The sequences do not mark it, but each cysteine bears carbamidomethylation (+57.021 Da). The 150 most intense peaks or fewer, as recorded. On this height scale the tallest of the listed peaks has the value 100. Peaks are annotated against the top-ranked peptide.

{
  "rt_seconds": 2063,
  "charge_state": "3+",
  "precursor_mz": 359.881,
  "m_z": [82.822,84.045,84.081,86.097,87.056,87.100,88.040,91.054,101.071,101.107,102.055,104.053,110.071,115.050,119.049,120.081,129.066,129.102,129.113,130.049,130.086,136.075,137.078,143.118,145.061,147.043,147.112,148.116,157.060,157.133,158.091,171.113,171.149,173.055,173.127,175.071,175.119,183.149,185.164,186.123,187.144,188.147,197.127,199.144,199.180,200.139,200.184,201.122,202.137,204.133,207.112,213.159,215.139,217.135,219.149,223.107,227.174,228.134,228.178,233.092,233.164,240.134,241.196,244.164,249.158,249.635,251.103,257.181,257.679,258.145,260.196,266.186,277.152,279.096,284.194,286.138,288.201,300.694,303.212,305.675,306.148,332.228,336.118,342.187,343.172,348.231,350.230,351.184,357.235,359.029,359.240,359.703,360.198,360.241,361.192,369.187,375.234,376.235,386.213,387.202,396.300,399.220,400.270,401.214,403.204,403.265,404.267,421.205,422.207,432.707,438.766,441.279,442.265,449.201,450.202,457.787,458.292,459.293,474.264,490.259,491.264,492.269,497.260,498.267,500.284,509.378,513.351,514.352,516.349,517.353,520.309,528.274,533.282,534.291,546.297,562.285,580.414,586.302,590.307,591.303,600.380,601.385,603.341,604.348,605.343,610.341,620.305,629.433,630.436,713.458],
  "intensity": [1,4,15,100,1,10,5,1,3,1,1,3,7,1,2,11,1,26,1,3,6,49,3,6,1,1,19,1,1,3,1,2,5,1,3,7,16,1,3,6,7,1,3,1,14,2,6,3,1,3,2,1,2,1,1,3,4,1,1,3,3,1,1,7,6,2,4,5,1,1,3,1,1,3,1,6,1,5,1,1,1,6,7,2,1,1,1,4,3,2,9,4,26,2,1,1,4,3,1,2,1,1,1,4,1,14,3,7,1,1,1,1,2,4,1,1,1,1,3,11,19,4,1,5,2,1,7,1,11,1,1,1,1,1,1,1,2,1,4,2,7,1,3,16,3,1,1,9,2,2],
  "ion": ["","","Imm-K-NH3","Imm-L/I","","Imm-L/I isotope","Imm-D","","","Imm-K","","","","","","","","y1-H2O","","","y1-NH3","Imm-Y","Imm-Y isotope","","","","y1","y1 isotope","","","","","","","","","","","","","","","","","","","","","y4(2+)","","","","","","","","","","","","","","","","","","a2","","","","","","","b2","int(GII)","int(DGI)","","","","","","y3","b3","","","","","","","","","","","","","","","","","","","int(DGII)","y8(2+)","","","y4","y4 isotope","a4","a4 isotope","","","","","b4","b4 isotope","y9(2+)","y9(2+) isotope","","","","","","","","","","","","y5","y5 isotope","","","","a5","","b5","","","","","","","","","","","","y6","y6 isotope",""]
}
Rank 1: YDGIILAGKK (prob. 99%)
Calculated mass: 1076.6230 Da
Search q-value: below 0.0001
Protein match: 60S ribosomal protein L11 (100123320, A0A7M7G8J5)
Position in protein: 186-195
Taxon: Nasonia vitripennis
Precursor neutral mass: 1076.621 Da

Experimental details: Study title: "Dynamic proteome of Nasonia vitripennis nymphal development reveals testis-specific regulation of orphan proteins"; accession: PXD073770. This one is from Nasonia vitripennis. Enzyme used for proteolysis: trypsin. Mass spectrometer: Q Exactive HF.